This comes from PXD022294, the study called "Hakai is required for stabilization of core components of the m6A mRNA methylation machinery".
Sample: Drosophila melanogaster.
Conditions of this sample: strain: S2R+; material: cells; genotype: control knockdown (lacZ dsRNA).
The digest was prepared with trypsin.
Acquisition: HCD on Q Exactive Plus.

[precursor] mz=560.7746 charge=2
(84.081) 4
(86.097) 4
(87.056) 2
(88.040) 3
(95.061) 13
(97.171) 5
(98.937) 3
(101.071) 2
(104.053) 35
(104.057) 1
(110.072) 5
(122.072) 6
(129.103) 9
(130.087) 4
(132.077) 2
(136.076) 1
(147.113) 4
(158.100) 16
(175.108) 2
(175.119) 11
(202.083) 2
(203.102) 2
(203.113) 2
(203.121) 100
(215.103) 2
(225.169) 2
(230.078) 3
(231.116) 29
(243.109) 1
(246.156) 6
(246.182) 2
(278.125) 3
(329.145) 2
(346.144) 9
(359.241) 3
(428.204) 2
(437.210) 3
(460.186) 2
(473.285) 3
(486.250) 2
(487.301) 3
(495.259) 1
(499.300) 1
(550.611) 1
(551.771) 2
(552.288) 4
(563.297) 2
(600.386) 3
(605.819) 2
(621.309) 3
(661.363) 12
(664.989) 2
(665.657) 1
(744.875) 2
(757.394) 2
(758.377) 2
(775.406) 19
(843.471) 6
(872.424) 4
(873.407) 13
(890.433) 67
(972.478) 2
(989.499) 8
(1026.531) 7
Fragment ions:
imm L/I 86.097
imm N 87.056
imm D 88.040
imm M 104.053
y1 175.119
SN internal 202.083
a2 203.121
VD internal 215.103
DN internal 230.078
b2 231.116
y2 246.156
VDN internal 329.145
b3 346.144
y3 359.241
y8-NH3++ 437.210
b4 460.186
y4 473.285
y9-H2O++ 486.250
y9++ 495.259
p-H2O++ 551.771
y6 661.363
y7-H2O 757.394
y7-NH3 758.377
y7 775.406
y8-H2O 872.424
y8-NH3 873.407
y8 890.433
y9-NH3 972.478
y9 989.499
First choice: MVDNTSNIAR, 0.99
Mods: none | Calculated mass: 1119.5343 Da | Precursor mass error: +0.3 ppm | Matched intensity: 73% | Bond coverage: 8 of 9 | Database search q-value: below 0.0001 | Protein: Vinculin (Vinc, O46037) | Protein positions: 635-644 | Species: Drosophila melanogaster | Observed mass: 1119.535 Da | Stretches of unproven order: T5-S6